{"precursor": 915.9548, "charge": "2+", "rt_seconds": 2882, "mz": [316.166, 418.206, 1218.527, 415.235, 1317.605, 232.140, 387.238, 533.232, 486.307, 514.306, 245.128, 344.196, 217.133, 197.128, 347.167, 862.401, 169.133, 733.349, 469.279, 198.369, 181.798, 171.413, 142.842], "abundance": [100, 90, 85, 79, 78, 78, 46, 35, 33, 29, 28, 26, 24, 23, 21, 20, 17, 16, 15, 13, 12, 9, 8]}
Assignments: a(2) = 169.133 | b(2) = 197.128 | int. PF-CO = 217.133 | y(2) = 232.140 | int. PF = 245.128 | int. PFA = 316.166 | b(3) = 344.196 | y(3) = 347.167 | a(4) = 387.238 | b(4) = 415.235 | y(4) = 418.206 | a(5) = 486.307 | b(5) = 514.306 | y(5) = 533.232 | y(7) = 733.349 | y(8) = 862.401 | y(12) = 1218.527 | y(13) = 1317.605
Call: VPFAVVGANNEVTN(deam)ADGR (confidence 0.99)
Modified residues: deamidation on N14 | Molecular formula: C78H123N23O28 | Theoretical neutral mass: 1829.8908 Da | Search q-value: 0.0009 | Protein match: Cell division control protein 3 (MMYC01_203682, A0A175W7B2) | Location: 389-406 | Taxon: Madurella mycetomatis | Order taken from the database: V1-P2, G7-N10, V12-T13, G17-R18

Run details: The sample was sourced from Madurella mycetomatis. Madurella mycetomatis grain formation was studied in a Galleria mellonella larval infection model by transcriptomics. Experimental condition: strain: MM55; material: mycelia; treatment: iron limitation; time: 7 days; medium: iron-deplete yeast nitrogen base with glucose and glutamine, pH 6.5; extract: SDS lysate, FASP tryptic digest. The protein sample was treated with trypsin for digestion. Fragmentation by HCD; spectra measured on Q Exactive.